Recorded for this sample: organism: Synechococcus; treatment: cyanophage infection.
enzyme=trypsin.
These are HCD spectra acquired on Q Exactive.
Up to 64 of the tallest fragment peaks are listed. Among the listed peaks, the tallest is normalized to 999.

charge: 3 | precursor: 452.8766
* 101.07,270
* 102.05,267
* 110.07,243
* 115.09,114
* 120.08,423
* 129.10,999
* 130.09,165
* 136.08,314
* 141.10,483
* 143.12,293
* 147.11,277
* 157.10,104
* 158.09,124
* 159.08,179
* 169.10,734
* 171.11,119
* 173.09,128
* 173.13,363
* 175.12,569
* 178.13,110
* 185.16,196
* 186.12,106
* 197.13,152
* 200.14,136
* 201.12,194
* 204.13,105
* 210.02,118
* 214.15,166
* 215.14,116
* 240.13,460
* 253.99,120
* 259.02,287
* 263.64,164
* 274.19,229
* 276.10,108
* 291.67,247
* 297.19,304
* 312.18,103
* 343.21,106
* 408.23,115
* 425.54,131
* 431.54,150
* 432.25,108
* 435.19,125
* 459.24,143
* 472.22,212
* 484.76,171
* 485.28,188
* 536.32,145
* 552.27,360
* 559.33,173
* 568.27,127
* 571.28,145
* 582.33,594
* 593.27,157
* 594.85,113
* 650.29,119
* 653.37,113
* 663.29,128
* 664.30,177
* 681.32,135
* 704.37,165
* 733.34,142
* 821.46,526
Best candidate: RGTYDGTM[Oxidation]FHR (98%)
Intensity explained: 16%
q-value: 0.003
Neutral mass: 1355.608 Da
Assigned peaks:
y1 175.12
y2 312.18
y3 459.24
b3^2+ 158.09
b5 593.27
b6 650.29
precursor-CH4SO^3+ 431.54
immonium H 110.07
immonium F 120.08
immonium Y 136.08